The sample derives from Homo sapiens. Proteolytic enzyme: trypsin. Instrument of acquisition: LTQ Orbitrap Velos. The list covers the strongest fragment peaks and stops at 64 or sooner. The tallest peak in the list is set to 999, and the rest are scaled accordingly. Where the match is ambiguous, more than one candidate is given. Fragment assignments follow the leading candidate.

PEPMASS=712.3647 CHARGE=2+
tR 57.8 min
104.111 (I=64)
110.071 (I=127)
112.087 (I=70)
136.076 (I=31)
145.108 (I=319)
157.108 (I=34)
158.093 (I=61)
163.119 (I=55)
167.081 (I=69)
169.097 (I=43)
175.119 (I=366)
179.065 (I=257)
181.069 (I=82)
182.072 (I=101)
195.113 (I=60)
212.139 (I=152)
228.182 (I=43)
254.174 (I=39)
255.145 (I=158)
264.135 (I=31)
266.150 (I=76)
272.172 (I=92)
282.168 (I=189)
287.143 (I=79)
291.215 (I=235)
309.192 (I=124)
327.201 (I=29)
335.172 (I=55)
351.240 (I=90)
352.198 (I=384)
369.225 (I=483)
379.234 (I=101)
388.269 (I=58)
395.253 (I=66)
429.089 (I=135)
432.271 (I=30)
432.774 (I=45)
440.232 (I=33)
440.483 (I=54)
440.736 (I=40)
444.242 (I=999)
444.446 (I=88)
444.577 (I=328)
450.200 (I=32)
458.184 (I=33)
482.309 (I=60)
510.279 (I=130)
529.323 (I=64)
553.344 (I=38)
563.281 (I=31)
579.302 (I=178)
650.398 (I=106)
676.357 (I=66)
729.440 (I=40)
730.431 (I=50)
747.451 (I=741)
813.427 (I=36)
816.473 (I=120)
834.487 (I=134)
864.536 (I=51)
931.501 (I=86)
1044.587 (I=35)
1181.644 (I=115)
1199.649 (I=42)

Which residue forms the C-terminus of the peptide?
Arginine, symbol R.

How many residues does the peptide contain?
The peptide is 11 residues long.

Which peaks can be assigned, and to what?
y1+ = 175.12, y2+ = 272.17, y3+ = 369.23, y4+ = 482.31, y5+ = 553.34, y6+ = 650.40, y7+ = 747.45, b1+ = 282.17, b2+ = 395.25, b3+ = 510.28, y1-H2O+ = 157.11, y1-NH3+ = 158.09, y2-NH3+ = 255.15, y3-NH3+ = 352.20, y7-NH3+ = 730.43, y8-H3PO4+ = 816.47, y9-H3PO4+ = 931.50, y10-H3PO4+ = 1044.59, b4-H3PO4+ = 579.30, b5-H3PO4+ = 676.36, a1+ = 254.17, internal PA = 169.10, internal PP = 195.11, internal PPA = 266.15, internal PPAI = 379.23, H immonium = 110.07, R-NH3 immonium = 112.09, intact tag = 145.11

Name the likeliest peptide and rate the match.
1. (itraq4)-HLDS(ph)PPAIPPR (firm, 99%)

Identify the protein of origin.
Son of sevenless homolog 1 (SOS1, Q07889), residues 1175 to 1185.

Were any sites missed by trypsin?
No.

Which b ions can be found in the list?
b1, b2 and b3.